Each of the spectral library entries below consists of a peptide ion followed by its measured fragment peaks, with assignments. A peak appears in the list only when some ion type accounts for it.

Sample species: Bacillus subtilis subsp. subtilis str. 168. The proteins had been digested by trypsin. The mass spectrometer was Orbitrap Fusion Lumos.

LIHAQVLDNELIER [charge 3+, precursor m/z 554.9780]
(175.119, 0.208) <y1>
(304.162, 0.386) <y2>
(331.703, 0.125) <b6²⁺>
(364.235, 0.089) <b3>
(388.246, 0.118) <b7²⁺>
(417.246, 1.000) <y3>
(445.758, 0.212) <b8²⁺>
(530.330, 0.885) <y4>
(548.977, 0.180) <precursor-H2O³⁺>
(549.307, 0.203) <precursor-NH3³⁺>
(549.638, 0.229) <precursor-NH3³⁺ iso1>
(563.331, 0.275) <b5>
(567.301, 0.288) <b10²⁺>
(623.844, 0.124) <b11²⁺>
(659.372, 0.160) <y5>
(662.399, 0.630) <b6>
(773.415, 0.203) <y6>
(775.482, 0.159) <b7>
(871.417, 0.305) <y7-NH3>
(888.443, 0.393) <y7>
(890.509, 0.193) <b8>
(1004.553, 0.131) <b9>
(1133.595, 0.211) <b10>
Reliability: secure, 99%

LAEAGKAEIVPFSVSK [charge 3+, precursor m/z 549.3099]
(120.081, 0.028) <imm. F>
(129.102, 0.096) <y1-H2O>
(157.133, 0.291) <a2>
(185.128, 0.239) <b2>
(186.124, 0.049) <internal-GK>
(234.145, 0.055) <y2>
(314.171, 0.069) <b3>
(332.160, 0.043) <internal-PFS>
(332.687, 0.434) <y6²⁺>
(382.221, 0.030) <y7²⁺>
(385.208, 0.038) <b4>
(420.245, 0.071) <y4>
(442.248, 0.081) <b9²⁺>
(491.782, 0.130) <b10²⁺>
(530.291, 0.192) <y10-NH3²⁺>
(567.314, 0.057) <y5>
(570.324, 0.046) <b6>
(631.361, 0.066) <y12²⁺>
(664.367, 1.000) <y6>
(666.879, 0.146) <y13²⁺>
(722.396, 0.100) <y14-H2O²⁺>
(731.401, 0.488) <y14²⁺>
(731.903, 0.494) <y14²⁺ iso1>
(763.435, 0.103) <y7>
(766.920, 0.223) <y15²⁺>
(767.421, 0.331) <y15²⁺ iso1>
(770.404, 0.180) <b8>
(876.519, 0.057) <y8>
(883.488, 0.384) <b9>
(982.556, 0.112) <b10>
(1005.562, 0.034) <y9>
(1076.598, 0.102) <y10>
Reliability: secure, 99%

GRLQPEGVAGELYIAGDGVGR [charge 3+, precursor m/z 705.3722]
(136.076, 0.179) <imm. Y>
(187.071, 0.036) <internal-EG>
(227.103, 0.045) <internal-PE>
(232.141, 0.113) <y2>
(242.150, 0.037) <internal-LQ>
(249.160, 0.092) <internal-LY-CO>
(258.109, 0.040) <internal-AGE>
(277.155, 0.038) <internal-LY>
(284.125, 0.032) <internal-PEG>
(371.192, 0.050) <internal-AGEL>
(388.231, 0.251) <y4>
(419.233, 0.036) <b8²⁺>
(454.233, 0.037) <y9²⁺>
(454.752, 0.082) <b9²⁺>
(455.273, 0.099) <b4>
(483.262, 0.054) <b10²⁺>
(503.257, 0.138) <y5>
(510.778, 0.034) <y10²⁺>
(547.784, 0.261) <b11²⁺>
(560.279, 1.000) <y6>
(603.810, 0.039) <y12²⁺>
(604.326, 0.371) <b12²⁺>
(613.305, 0.036) <y7-H2O>
(631.316, 0.989) <y7>
(676.849, 0.035) <b13-H2O²⁺>
(685.858, 0.427) <b13²⁺>
(742.400, 0.310) <b14²⁺>
(742.901, 0.327) <b14²⁺ iso1>
(744.401, 0.546) <y8>
(777.918, 0.393) <b15²⁺>
(806.428, 0.041) <b16²⁺>
(806.929, 0.065) <b16²⁺ iso1>
(837.458, 0.131) <b8>
(907.464, 0.366) <y9>
(941.986, 0.053) <b19²⁺>
(942.490, 0.070) <b19²⁺ iso1>
(965.514, 0.042) <b10>
(1020.548, 0.092) <y10>
(1094.559, 0.298) <b11>
(1206.612, 0.070) <y12>
(1207.642, 0.187) <b12>
(1370.709, 0.148) <b13>
Reliability: secure, 99%

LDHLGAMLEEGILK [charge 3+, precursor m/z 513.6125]
(147.113, 0.100) <y1>
(201.123, 0.093) <a2>
(260.197, 0.210) <y2>
(369.684, 0.188) <b7²⁺>
(401.239, 0.205) <y7²⁺>
(426.226, 0.132) <b8²⁺>
(430.302, 0.232) <y4>
(490.749, 0.105) <b9²⁺>
(559.345, 0.212) <y5>
(607.320, 0.588) <b6>
(688.387, 1.000) <y6>
(738.361, 0.535) <b7>
(801.472, 0.482) <y7>
Reliability: secure, 99%

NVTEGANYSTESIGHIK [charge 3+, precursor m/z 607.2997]
(136.076, 0.092) <imm. Y>
(186.124, 0.977) <a2>
(214.119, 0.314) <b2>
(231.098, 0.081) <internal-TE>
(288.119, 0.073) <internal-TEG>
(315.166, 0.045) <b3>
(372.152, 0.041) <internal-EGAN>
(454.277, 0.126) <y4>
(601.297, 0.091) <precursor-H2O³⁺>
(688.845, 0.108) <y13²⁺>
(689.345, 0.156) <y13²⁺ iso1>
(753.366, 0.226) <y14²⁺>
(783.434, 0.061) <y7>
(795.381, 0.072) <y15-NH3²⁺>
(803.890, 1.000) <y15²⁺>
(884.484, 0.089) <y8>
(885.487, 0.090) <y8 iso1>
(971.516, 0.204) <y9>
(1134.582, 0.073) <y10>
(1248.621, 0.067) <y11>
Reliability: secure, 99%